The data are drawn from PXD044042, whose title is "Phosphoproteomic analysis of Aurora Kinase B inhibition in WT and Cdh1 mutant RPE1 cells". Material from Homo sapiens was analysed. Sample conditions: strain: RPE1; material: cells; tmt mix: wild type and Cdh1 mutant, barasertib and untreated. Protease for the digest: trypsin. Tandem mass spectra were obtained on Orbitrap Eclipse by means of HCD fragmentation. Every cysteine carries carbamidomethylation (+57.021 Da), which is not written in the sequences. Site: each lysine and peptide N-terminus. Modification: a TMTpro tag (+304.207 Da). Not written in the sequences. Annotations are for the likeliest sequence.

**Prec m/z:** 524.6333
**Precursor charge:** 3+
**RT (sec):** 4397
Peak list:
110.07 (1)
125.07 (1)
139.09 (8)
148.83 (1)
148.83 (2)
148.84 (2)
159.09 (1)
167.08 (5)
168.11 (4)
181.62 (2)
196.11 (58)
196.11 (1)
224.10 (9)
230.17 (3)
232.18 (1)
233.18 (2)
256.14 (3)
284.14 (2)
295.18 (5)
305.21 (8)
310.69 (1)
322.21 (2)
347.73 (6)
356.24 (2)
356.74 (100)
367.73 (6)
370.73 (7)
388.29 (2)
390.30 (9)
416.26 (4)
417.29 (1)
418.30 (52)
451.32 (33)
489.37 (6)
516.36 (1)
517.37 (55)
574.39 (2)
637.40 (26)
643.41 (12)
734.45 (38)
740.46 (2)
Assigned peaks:
451.32: y1+ +K
637.40: y2+ +W
734.45: y3+ +P
367.73: y3++
416.26: y4++ +P
418.30: b1+ +L
517.37: b2+ +V
574.39: b3+ +G
310.69: y2-NH3++
643.41: b4-H3PO4+
740.46: b5-H3PO4+
390.30: a1+
489.37: a2+
256.14: internal PW-CO
284.14: internal PW
159.09: imm(W)
305.21: whole tag
ID: LVGS(+79.97)PPWK
Chance of being right: 99%
Other contenders: none in contention
Chemical formula: C59[13C]14H117N12[15N]4O19P
Monoisotopic mass: 1570.8770 Da
Share of listed intensity explained: 53%
Cleavages seen: 7 of 7
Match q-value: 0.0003
Protein: RPA-interacting protein (RPAIN, Q86UA6)
Location: 15-22